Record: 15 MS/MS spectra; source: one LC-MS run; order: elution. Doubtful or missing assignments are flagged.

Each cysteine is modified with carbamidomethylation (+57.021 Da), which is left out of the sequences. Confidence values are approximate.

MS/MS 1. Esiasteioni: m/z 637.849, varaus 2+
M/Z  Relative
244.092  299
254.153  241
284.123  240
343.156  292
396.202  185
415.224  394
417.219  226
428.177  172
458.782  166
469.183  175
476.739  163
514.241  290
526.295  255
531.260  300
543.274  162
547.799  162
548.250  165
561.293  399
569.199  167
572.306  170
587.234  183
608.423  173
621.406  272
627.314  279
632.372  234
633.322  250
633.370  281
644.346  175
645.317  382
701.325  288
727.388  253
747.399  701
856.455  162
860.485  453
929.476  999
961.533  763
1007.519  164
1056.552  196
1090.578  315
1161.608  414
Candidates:
1. IAETLDTEVKR, 99%
Modified residues: none
Calculated monoisotopic mass: 1273.6878 Da
Matched intensity: 30%
Explained peaks:
961.533 y8
747.399 y6
860.485 y7
1161.608 y10
415.224 b4
1090.578 y9
632.372 y5
572.306 y10-H2O++

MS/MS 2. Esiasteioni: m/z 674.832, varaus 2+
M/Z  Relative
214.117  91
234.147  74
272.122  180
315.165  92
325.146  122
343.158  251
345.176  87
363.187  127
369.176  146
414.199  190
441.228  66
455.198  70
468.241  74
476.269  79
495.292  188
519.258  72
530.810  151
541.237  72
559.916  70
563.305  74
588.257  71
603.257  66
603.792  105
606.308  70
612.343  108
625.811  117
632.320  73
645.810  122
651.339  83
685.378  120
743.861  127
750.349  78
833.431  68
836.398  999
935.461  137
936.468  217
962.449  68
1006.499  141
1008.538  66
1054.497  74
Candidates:
1. AAAEAVGESSLESK, 99%
Modified residues: none
Calculated monoisotopic mass: 1347.6518 Da
Matched intensity: 56%
Explained peaks:
836.398 y8
343.158 b4
414.199 b5
272.122 AAE internal
1006.499 y10
935.461 y9
363.187 y3
325.146 b4-H2O
603.792 y12++
315.165 a4
214.117 b3
345.176 y3-H2O
476.269 y4
234.147 y2
563.305 y5
468.241 y9++
632.320 y6-H2O

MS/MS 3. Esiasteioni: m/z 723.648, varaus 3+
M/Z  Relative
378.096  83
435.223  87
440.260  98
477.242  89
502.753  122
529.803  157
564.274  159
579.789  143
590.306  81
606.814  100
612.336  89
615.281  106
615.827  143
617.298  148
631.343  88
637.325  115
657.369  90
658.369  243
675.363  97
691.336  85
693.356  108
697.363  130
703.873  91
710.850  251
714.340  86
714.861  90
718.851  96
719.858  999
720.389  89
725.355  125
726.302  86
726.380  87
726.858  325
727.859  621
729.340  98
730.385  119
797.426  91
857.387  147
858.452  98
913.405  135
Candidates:
1. SIGHTDDINSDTGEYSSQSR, 60%
2. something unlisted, 40%
Explained peaks:
564.274 y5
913.405 y8
477.242 y4
726.302 b7

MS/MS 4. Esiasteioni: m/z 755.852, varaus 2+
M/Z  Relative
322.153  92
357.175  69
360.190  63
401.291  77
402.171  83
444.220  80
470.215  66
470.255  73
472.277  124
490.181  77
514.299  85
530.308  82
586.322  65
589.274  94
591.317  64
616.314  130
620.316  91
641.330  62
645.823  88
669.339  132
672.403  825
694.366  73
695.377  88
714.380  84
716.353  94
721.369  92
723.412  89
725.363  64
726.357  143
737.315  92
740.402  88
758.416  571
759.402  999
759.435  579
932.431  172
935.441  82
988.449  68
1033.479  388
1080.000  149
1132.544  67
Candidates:
1. GFSSVTESSDPIER, 90%
Modified residues: none
Calculated monoisotopic mass: 1509.6947 Da
Matched intensity: 12%
Explained peaks:
1033.479 y9
932.431 y8
716.353 y6
514.299 y4
1132.544 y10

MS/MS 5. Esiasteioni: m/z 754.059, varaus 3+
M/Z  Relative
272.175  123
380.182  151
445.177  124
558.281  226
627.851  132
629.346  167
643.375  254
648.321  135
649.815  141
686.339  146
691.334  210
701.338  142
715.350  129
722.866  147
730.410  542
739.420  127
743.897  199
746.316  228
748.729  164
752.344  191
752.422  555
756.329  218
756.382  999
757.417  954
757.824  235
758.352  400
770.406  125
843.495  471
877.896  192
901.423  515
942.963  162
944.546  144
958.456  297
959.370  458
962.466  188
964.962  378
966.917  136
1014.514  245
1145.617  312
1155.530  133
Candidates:
1. KPTSSVDADITGGSTLSSQALPK, 90%
Modified residues: none
Calculated monoisotopic mass: 2259.1594 Da
Matched intensity: 29%
Explained peaks:
730.410 y7
901.423 b9
843.495 y8
1145.617 y12
643.375 y6
1014.514 b10
558.281 b11++
944.546 y9
649.815 b14-H2O++
1155.530 b12-NH3
715.350 b7

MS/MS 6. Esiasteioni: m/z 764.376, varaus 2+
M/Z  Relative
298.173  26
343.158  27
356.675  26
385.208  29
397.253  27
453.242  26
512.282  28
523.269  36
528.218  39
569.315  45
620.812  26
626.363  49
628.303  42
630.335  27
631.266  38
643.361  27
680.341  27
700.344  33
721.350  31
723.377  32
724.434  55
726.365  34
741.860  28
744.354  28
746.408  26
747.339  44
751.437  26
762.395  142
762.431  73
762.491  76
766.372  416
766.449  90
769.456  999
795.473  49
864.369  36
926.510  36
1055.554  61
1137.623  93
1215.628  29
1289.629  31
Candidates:
1. AGSAGEEMALVDHLK, 90%
Modified residues: none
Calculated monoisotopic mass: 1526.7399 Da
Matched intensity: 10%
Explained peaks:
1055.554 y9
724.434 y6
795.473 y7
926.510 y8
700.344 y13++
512.282 y4
397.253 y3

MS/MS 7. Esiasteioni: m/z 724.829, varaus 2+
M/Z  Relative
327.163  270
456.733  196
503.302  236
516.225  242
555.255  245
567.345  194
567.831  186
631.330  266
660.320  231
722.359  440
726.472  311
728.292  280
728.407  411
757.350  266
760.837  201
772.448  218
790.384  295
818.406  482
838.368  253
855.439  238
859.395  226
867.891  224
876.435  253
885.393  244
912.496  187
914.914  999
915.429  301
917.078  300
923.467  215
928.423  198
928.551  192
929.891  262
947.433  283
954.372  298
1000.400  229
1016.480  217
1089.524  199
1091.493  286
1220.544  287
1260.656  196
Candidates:
1. DLESGEADEWGIK, 90%
Modified residues: none
Calculated monoisotopic mass: 1447.6467 Da
Matched intensity: 14%
Explained peaks:
818.406 y7
1220.544 y11
1091.493 y10
947.433 y8
503.302 y4

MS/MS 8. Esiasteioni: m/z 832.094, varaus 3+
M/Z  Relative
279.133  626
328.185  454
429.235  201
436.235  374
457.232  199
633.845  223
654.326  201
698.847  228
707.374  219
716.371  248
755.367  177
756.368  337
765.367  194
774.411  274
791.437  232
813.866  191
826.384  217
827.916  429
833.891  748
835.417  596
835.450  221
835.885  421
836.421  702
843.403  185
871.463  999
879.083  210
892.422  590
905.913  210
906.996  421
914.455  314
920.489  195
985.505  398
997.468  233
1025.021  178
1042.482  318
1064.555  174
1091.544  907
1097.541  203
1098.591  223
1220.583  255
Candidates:
1. LLEEASEAAVTNPALNPNGEVVTR, 90%
Modified residues: none
Calculated monoisotopic mass: 2493.2711 Da
Matched intensity: 27%
Explained peaks:
871.463 y8
328.185 EVV internal
985.505 y9
436.235 y8++
914.455 b9
774.411 y7
633.845 y12++
1098.591 y10
429.235 EVVT internal
843.403 b8

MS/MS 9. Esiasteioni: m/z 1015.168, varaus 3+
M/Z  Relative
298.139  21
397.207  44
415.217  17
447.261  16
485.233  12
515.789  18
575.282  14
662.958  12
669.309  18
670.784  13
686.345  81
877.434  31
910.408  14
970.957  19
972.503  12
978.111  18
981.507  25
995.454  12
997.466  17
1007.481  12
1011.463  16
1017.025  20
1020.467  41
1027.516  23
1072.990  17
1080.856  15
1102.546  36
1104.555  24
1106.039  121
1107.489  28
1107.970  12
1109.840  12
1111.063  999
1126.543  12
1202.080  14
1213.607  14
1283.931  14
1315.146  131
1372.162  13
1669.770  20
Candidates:
1. DLSVPEWYQVAGNEAGIPSVDQTQKPSK, 60%
2. something unlisted, 40%
Explained peaks:
1315.146 y24++
397.207 b4-H2O
1027.516 y20++
298.139 b3-H2O
515.789 y9++
415.217 b4
1202.080 y22++

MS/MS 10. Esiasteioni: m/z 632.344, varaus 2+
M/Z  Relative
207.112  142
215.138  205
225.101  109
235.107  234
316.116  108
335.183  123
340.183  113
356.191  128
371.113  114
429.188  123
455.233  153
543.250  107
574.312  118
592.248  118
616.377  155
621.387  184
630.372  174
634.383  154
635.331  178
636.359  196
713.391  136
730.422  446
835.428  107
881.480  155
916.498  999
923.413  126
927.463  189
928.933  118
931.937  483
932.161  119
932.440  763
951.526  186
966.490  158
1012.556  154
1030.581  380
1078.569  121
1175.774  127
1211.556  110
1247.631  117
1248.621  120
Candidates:
1. SFIWNQLLSR, 90%
Modified residues: none
Calculated monoisotopic mass: 1262.6772 Da
Matched intensity: 31%
Explained peaks:
916.498 y7
730.422 y6
235.107 b2
616.377 y5
1012.556 y8-NH3
207.112 a2
713.391 y6-NH3
356.191 NQL internal
429.188 WNQ internal

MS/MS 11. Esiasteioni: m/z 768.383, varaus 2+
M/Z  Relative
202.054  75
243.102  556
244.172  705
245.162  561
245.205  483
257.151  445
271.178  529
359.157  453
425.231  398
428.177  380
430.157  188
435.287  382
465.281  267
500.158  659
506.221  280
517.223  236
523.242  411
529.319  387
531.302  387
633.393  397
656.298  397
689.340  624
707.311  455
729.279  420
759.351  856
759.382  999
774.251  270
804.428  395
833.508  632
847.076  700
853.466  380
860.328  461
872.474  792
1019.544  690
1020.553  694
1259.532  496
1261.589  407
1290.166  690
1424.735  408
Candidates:
1. TDAASAFLASLEDPK, 90%
Modified residues: none
Calculated monoisotopic mass: 1534.7515 Da
Matched intensity: 22%
Explained peaks:
759.382 y7
872.474 y8
1020.553 y9 M+1
1019.544 y9
359.157 b4
428.177 b5-H2O
517.223 b6

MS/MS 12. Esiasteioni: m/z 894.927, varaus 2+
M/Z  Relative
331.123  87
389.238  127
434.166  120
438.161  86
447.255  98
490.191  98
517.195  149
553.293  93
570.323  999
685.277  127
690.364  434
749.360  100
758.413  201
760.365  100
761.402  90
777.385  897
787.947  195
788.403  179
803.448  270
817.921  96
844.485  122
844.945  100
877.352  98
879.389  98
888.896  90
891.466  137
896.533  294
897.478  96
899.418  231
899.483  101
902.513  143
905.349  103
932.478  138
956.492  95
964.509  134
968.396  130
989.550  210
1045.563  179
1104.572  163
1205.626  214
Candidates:
1. (pyro)-QAASDQTDSVIDSVLEK, 45%
2. (pyro)-QAASDQTDSVLDSVLEK, 45%
Leucine and isoleucine cannot be told apart here.
Explained peaks, assuming the first:
690.364 y6
803.448 y7
1205.626 y11
989.550 y9
1104.572 y10
902.513 y8
968.396 b10-H2O
389.238 y3
685.277 b7
331.123 SDQ internal
438.161 b5-H2O

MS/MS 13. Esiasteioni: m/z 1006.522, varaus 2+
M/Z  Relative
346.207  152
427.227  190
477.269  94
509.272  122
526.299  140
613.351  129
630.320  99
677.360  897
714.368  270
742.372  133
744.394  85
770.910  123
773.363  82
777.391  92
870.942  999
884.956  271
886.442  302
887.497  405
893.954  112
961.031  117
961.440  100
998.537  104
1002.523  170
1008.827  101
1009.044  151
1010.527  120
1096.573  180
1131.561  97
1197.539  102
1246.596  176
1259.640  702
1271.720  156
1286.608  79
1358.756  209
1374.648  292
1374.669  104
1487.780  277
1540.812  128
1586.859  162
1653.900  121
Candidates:
1. SVEIIALPVDLASEDPSEK, 60%
2. VENKANPPPPTTVDYITR, 5%
3. something unlisted, 35%
More than one sequence is compatible with the scan.
Explained peaks, assuming the first:
613.351 b6
1286.608 y12

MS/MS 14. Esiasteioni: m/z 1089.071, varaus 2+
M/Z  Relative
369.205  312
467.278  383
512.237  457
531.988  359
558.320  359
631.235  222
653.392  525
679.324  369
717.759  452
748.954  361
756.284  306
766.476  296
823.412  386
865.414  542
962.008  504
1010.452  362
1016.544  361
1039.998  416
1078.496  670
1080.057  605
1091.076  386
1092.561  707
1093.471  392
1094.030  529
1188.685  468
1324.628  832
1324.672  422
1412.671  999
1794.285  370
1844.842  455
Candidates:
1. IAALNAVISFVQCLANSTER, 60%
2. something unlisted, 40%
Explained peaks:
1324.628 y11
1078.496 y9
1080.057 parent-H2O++
653.392 b7
766.476 b8

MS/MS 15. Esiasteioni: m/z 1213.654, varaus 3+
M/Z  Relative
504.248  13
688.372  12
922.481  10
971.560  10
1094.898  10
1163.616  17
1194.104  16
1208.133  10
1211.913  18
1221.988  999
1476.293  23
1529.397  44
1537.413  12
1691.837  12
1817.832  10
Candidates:
1. HLLWLLDSEAVFEAALGLYDLNLAAIVALNSQR, 60%
2. something unlisted, 40%
Explained peaks:
1476.293 b27++
504.248 y4
688.372 y6
971.560 y9

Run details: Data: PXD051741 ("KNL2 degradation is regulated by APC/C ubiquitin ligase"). The specimen is from Arabidopsis thaliana. enzyme=trypsin. The measurements were made on maXis.